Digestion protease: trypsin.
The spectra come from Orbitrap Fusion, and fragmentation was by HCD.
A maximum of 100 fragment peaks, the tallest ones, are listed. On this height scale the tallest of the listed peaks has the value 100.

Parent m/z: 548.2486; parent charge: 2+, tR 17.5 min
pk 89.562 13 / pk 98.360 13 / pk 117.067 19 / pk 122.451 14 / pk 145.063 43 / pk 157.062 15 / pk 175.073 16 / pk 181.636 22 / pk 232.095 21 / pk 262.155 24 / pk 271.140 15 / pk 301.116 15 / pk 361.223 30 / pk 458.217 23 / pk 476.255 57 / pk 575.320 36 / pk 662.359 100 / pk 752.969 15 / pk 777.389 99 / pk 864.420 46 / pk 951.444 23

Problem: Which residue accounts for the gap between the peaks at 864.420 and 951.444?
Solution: The peaks are 87.024 apart, matching serine (S) with residue mass 87.032.

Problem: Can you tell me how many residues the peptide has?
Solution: The peptide is 11 residues long.

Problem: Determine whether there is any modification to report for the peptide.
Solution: No.

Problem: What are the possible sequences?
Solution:
#1 SGSSDSVDVSR, confident

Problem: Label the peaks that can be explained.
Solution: 117.07 -> a2 | 145.06 -> b2 | 157.06 -> SS-H2O internal | 175.07 -> SS internal | 232.10 -> b3 | 262.16 -> y2 | 301.12 -> b4-H2O | 361.22 -> y3 | 476.26 -> y4 | 575.32 -> y5 | 662.36 -> y6 | 777.39 -> y7 | 864.42 -> y8 | 951.44 -> y9

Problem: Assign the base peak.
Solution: m/z 662.359 is assigned as y6, that is, the last 6 residues (SVDVSR), charge 1+.

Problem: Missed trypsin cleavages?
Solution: None present.